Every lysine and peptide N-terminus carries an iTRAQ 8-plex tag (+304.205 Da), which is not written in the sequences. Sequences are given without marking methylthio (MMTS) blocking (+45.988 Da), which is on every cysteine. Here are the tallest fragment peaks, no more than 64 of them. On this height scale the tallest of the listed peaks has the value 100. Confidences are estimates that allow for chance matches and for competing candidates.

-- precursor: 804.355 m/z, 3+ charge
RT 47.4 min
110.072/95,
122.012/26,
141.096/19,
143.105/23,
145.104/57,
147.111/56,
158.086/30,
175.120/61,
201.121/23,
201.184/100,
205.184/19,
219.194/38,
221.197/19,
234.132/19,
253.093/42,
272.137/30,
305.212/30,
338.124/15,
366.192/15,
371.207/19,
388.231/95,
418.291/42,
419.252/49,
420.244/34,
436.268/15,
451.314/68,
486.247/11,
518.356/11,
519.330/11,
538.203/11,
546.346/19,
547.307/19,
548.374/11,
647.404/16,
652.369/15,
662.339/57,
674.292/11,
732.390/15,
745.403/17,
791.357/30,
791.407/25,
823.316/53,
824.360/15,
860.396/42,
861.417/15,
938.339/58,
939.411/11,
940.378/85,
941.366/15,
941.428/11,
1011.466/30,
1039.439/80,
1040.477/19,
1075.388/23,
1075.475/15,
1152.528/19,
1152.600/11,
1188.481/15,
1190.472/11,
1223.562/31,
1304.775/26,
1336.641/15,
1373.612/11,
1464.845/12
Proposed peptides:
1) NQDECVIALHDCNGDVNR - confident
Modified residues: only the fixed ones; Monoisotopic mass: 2410.0441 Da; Share of listed intensity explained: 46%; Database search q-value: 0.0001; Protein match: Ubiquitin-associated protein 2-like (UBAP2L, Q14157); Location: 64-81; Taxon: Homo sapiens; Order not fixed by the main ion series: E4-C5, C12-D15, V16-N17
What each peak is: {"110.07": "immonium H", "175.12": "y1", "253.09": "internal-HD", "272.14": "y2-NH3", "305.21": "tag ion", "371.21": "y3-NH3", "388.23": "y3", "419.25": "b1", "538.20": "y9 2+", "547.31": "b2", "662.34": "b3", "823.32": "y7", "938.34": "y8", "940.38": "b5", "1039.44": "b6", "1075.39": "y9", "1152.53": "b7", "1188.48": "y10", "1223.56": "b8", "1336.64": "b9"}

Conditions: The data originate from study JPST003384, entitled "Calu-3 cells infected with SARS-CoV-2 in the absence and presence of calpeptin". Organism of origin: Homo sapiens. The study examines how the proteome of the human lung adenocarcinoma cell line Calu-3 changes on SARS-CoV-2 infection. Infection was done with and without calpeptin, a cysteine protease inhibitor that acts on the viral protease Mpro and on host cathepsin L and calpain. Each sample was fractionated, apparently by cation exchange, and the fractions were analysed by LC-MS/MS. Recorded for this sample: strain: Calu-3; material: cells. The digest was prepared with trypsin. The mass spectrometer was TripleTOF 5600.